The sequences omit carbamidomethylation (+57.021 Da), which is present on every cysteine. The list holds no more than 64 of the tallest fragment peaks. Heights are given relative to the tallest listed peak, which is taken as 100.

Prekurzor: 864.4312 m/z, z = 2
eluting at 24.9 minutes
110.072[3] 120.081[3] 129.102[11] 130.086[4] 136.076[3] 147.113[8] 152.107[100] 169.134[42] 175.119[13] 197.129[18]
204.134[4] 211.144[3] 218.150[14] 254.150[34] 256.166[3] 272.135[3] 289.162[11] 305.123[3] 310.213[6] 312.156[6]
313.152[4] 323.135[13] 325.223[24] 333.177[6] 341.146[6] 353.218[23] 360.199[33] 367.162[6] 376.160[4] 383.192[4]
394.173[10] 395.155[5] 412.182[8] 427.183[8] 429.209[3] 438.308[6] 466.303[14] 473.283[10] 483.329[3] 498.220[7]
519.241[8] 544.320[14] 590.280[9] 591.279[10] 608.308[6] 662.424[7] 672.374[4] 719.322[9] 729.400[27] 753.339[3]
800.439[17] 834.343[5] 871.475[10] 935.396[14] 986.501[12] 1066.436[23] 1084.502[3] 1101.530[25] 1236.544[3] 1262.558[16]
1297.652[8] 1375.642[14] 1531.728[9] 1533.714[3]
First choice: PVGVLK(cr)MTDEAGEDAK
Probability: 90%
Formula: C74H122N18O27S | Theoretical neutral mass: 1726.8448 Da | Matched intensity: 43% | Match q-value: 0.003 | From protein: Inorganic pyrophosphatase (ppa, P0A7B0) | Position in protein: 90-105 | Taxon: Escherichia coli
Identified fragments: 147.113 y1 +K, 218.150 y2 +A, 333.177 y3 +D, 519.241 y5 +GE, 590.280 y6 +A, 719.322 y7 +E, 834.343 y8 +D, 935.396 y9 +T, 1066.436 y10 +M, 1262.558 y11 +K(cr), 1375.642 y12 +L, 1531.728 y14 +GV, 197.129 b2 +PV, 254.150 b3 +G, 353.218 b4 +V, 466.303 b5 +L, 662.424 b6 +K(cr), 129.102 y1-H2O, 130.086 y1-NH3, 169.134 a2, 325.223 a4, 438.308 a5, 256.166 VGV internal

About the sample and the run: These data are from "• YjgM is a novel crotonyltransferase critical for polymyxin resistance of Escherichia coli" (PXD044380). The sample analysed here came from Escherichia coli. Sample details: material: whole-cell protein; genotype: wild type; extract: crotonyl-lysine peptide enrichment. Peptides were produced with trypsin as the protease. These are HCD spectra acquired on Q Exactive.